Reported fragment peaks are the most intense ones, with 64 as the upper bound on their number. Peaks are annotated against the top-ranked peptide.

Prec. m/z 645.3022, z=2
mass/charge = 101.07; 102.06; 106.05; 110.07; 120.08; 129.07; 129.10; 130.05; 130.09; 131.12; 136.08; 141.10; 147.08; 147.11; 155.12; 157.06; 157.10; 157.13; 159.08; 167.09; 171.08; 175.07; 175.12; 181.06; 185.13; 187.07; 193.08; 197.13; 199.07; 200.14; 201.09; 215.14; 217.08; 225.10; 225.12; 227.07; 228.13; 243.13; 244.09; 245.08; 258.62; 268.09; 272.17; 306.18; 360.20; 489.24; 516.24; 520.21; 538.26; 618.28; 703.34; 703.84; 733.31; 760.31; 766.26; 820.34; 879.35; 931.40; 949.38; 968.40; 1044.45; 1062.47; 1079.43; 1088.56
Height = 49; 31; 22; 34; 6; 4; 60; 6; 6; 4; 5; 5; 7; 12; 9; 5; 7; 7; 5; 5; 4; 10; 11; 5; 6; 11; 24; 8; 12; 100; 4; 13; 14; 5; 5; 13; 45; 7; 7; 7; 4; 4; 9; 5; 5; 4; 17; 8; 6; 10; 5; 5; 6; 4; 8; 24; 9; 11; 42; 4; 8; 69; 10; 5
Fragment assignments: 101.07 -> a1 | 102.06 -> Imm-E | 129.07 -> b1 | 175.12 -> y1 | 199.07 -> int. ES-H2O | 200.14 -> a2 | 215.14 -> int. IE-CO | 217.08 -> int. ES | 225.12 -> int. IE-H2O | 227.07 -> int. DE-H2O | 228.13 -> b2 | 243.13 -> int. IE | 245.08 -> int. DE | 360.20 -> y3 | 489.24 -> y4 | 618.28 -> y5 | 733.31 -> y6 | 820.34 -> y7 | 949.38 -> y8 | 1044.45 -> y9-H2O | 1062.47 -> y9
Possible identities:
  [Carbamidomethyl]-AVIESDEEQGR - 0.75
Observed mass: 1288.590 Da

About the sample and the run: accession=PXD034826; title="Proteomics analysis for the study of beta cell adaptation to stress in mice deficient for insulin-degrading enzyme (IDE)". Organism: Mus musculus. Sample details: strain: NOD; material: pancreatic islets. The proteins had been digested by trypsin. Instrument used: timsTOF. Fragment peaks have been charge-reduced to 1+ wherever their charge could be determined.